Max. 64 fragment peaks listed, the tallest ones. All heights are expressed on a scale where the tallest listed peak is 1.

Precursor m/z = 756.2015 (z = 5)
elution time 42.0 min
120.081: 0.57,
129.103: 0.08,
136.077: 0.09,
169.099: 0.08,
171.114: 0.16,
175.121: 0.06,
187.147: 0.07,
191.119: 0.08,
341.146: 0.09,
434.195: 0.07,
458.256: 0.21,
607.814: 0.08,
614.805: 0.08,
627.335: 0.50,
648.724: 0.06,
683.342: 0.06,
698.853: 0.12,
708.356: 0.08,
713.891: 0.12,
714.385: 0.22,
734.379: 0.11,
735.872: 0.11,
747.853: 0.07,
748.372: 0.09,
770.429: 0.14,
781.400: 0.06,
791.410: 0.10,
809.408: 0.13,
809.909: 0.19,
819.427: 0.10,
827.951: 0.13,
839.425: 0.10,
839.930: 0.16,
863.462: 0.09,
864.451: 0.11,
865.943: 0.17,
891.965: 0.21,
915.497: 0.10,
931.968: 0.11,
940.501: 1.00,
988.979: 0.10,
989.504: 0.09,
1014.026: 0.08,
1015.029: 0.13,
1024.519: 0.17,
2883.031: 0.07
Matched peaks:
ion	m/z
y1	175.12
y13^2+	713.89
y14^2+	770.43
y15^2+	827.95
y16^2+	863.46
y17^2+	891.97
y18^2+	940.50
y18^3+	627.34
y19^2+	1014.03
b2	171.11
b17^2+	819.43
b20-NH3^2+	989.50
internal AP	169.10
imm F	120.08
imm Y	136.08
Rank 1: VAAPAFDAGGRLDDLPALFPGADLGVVYGHDASPLRR
Probability correct: 0.90
Competing matches: none found
Modifications: none; Precursor mass error: +7.3 ppm; Explained intensity: 50%; Bond coverage: 10 of 36; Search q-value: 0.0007; From protein: Methyltransferase type 11 (C3Y92_20375, A0A4P6HTV8); Position in protein: 50-86; Order not shown by the fragments: V1-A2, A3-A17, G25-R36

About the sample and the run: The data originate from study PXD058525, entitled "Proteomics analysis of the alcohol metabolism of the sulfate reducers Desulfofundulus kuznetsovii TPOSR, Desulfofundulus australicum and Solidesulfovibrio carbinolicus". The sample: material: cells; genotype: wild type; treatment: electron donor: methanol; dose: 20 mM; medium: sulfate basal medium with cobalt and vitamin B12; time: mid-exponential phase. Digestion of the proteins employed trypsin. Mass spectrometer Orbitrap Exploris 480, fragmentation HCD.